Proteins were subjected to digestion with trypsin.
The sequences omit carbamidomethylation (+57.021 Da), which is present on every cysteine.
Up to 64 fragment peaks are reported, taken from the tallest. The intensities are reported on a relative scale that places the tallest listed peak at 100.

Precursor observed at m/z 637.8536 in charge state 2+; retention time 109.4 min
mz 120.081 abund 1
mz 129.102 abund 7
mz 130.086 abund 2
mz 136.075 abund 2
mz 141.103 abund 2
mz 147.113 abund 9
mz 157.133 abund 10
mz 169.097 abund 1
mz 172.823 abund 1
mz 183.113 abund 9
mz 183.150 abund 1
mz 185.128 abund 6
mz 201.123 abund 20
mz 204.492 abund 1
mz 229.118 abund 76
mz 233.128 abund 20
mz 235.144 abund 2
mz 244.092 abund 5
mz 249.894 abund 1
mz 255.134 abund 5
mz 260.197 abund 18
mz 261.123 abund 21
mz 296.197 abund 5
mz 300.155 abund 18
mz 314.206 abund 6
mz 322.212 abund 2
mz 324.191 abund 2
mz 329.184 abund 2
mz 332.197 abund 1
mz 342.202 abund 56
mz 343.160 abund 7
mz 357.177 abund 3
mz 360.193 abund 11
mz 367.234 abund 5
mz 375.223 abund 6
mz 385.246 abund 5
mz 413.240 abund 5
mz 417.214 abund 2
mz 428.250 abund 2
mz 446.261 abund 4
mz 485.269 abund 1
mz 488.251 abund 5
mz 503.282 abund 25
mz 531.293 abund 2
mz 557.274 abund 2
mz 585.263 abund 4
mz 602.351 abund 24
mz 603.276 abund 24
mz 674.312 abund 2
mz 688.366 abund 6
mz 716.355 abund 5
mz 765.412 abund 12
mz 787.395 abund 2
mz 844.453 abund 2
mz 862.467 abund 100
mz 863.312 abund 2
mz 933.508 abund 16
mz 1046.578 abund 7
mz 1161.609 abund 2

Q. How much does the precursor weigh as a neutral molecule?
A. Evaluating 2 × (m/z − 1.00728) gives 1273.693 Da.

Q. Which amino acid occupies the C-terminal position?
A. K = lysine.

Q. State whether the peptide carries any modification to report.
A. None.

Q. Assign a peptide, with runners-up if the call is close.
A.
1) IDLAPYVGADLK 99%

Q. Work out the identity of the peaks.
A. 129.10 (y1-H2O), 130.09 (y1-NH3), 136.08 (Imm-Y), 141.10 (int. AP-CO), 147.11 (y1), 157.13 (int. LA-CO), 169.10 (int. AP), 185.13 (int. LA), 201.12 (a2), 229.12 (b2), 233.13 (int. PY-CO), 244.09 (int. GAD), 260.20 (y2), 261.12 (int. PY), 300.16 (int. DLA), 314.21 (a3), 324.19 (b3-H2O), 342.20 (b3), 343.16 (int. VGAD), 357.18 (int. GADL), 360.19 (int. PYV), 375.22 (y3), 385.25 (a4), 413.24 (b4), 417.21 (int. PYVG), 428.25 (y4-H2O), 446.26 (y4), 485.27 (y5-H2O), 488.25 (int. PYVGA), 503.28 (y5), 602.35 (y6), 603.28 (int. PYVGAD), 765.41 (y7), 844.45 (y8-H2O), 862.47 (y8), 933.51 (y9), 1161.61 (y11)

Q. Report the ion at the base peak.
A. The signal at m/z 862.467 corresponds to y8, namely the last 8 residues (PYVGADLK), charge 1+.

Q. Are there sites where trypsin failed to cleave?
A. The peptide contains none.